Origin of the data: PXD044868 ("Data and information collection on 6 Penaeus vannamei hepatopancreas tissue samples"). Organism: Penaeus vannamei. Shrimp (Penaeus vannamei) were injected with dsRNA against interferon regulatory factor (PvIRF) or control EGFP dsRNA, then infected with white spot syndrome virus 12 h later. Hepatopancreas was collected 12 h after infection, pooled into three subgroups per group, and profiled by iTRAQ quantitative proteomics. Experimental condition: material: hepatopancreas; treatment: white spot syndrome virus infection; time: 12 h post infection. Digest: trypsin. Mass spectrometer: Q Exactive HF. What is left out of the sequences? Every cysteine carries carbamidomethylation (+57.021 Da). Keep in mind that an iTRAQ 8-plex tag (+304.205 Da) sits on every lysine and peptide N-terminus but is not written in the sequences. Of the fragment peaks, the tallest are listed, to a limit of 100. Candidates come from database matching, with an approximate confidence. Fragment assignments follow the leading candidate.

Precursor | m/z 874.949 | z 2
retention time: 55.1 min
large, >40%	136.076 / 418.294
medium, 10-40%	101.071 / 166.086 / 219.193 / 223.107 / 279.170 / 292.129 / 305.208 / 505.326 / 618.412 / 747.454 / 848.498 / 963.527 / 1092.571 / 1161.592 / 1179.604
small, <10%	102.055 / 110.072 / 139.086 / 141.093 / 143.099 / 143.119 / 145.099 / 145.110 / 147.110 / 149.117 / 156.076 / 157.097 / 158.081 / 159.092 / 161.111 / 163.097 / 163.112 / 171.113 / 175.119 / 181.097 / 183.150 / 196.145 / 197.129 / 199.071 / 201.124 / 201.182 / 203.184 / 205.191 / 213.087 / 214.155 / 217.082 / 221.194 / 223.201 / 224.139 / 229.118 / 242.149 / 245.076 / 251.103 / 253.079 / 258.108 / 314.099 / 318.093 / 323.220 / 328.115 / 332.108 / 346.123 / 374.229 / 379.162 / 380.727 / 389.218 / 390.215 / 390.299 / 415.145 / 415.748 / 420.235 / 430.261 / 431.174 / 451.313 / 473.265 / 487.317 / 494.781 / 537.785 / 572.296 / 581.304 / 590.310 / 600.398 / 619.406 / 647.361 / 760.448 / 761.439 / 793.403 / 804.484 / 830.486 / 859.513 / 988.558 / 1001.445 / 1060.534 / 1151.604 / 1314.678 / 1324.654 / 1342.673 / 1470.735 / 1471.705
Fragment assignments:
y(1)	166.086
y(2)	279.170
b(1)	418.294
b(2)	505.326
b(3)	618.412
b(4)	747.454
b(5)	848.498
b(6)	963.527
b(7)	1092.571
b(8)	1179.604
b(9)	1342.673
b(10)	1470.735
y(3)-18	389.218
b(2)-18	487.317
b(3)-18	600.398
b(5)-18	830.486
b(8)-18	1161.592
b(9)-18	1324.654
a(1)	390.299
a(8)	1151.604
a(9)	1314.678
int. TD-18	199.071
int. SL	201.124
int. QL-28	214.155
int. TD	217.082
int. SY-28	223.107
int. QL	242.149
int. DE	245.076
int. SY	251.103
int. YQ	292.129
int. DES-18	314.099
int. ETD-18	328.115
int. DES	332.108
int. ETD	346.123
int. SYQ	379.162
immonium Q	101.071
immonium E	102.055
immonium Y	136.076
Top hit: LSLETDESYQLF (confident, 99%)
Share of listed intensity explained: 66%
Residues whose order the peaks leave open: none